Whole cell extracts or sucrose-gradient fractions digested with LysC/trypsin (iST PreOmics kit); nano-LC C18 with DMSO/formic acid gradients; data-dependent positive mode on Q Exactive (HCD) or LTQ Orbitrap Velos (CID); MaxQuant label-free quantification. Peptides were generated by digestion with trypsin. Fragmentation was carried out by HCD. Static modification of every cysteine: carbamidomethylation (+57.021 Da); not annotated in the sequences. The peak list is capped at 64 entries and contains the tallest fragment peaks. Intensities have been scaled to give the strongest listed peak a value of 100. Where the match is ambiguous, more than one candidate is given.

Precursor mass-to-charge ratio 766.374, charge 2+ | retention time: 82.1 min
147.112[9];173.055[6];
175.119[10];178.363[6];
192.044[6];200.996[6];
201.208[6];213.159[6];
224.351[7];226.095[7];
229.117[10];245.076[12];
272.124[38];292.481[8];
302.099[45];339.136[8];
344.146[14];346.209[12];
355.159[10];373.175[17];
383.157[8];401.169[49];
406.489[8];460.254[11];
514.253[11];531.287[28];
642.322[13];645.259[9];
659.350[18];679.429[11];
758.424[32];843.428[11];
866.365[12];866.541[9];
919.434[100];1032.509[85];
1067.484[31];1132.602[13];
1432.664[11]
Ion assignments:
| m/z | ion |
|---|---|
| 147.112 | y1 +K |
| 346.209 | y3 +AQ |
| 460.254 | y4 +N |
| 531.287 | y5 +A |
| 919.434 | y8 +CVQ(deam) |
| 1032.509 | y9 +L |
| 1432.664 | y13 |
| 272.124 | b3 +VGD |
| 401.169 | b4 +E |
| 514.253 | y5-17 |
| 383.157 | b4-18 |
| 173.055 | GD internal |
| 213.159 | VL internal |
| 229.117 | EV internal |
| 245.076 | DE internal |
| 302.099 | GDE internal |
| 344.146 | DEV internal |
Proposed peptide: VGDEVLCVQ(deam)ANAQK
Probability: 0.45